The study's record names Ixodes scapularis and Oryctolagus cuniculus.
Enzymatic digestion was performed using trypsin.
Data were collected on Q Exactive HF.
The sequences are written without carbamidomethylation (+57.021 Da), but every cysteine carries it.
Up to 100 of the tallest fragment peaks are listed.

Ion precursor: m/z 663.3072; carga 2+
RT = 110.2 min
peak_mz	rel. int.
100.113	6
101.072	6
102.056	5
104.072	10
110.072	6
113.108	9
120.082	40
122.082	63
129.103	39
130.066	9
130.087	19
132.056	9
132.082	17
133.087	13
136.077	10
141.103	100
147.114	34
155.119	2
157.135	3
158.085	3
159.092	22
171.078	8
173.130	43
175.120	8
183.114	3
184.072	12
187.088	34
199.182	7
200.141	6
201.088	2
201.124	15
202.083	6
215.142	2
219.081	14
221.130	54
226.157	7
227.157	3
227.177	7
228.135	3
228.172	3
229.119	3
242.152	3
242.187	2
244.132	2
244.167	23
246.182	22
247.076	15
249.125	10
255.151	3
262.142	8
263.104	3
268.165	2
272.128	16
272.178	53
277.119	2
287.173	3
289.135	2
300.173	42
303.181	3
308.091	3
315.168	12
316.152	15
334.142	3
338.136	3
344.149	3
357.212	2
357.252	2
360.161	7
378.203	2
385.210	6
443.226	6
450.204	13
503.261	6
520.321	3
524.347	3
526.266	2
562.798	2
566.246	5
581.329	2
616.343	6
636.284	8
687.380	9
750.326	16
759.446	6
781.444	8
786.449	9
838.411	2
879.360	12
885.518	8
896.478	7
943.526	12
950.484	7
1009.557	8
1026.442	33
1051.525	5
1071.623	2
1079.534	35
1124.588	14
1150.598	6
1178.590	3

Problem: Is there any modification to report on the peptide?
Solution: No, there is none to report.

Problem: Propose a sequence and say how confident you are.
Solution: LWFENWGMDK
Certainty: 0.99

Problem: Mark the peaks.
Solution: 102.056 imm(E), 120.082 imm(F), 129.103 y1-H2O, 130.087 y1-NH3, 147.114 y1, 159.092 imm(W), 244.132 y2-H2O, 262.142 y2, 272.178 a2, 300.173 b2, 450.204 y4, 636.284 y5, 750.326 y6, 1026.442 y8

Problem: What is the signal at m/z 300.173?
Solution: Peak m/z 300.173 -> b2: the first 2 residues (LW), charge 1+.

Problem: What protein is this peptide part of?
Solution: Hemelipoglycoprotein, putative (IscW_ISCW021709, B7Q406, Ixodes scapularis), residues 710 to 719.

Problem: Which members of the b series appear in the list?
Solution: b2.

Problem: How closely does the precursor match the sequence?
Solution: The computed m/z is 663.3028; the error is therefore +6.6 ppm.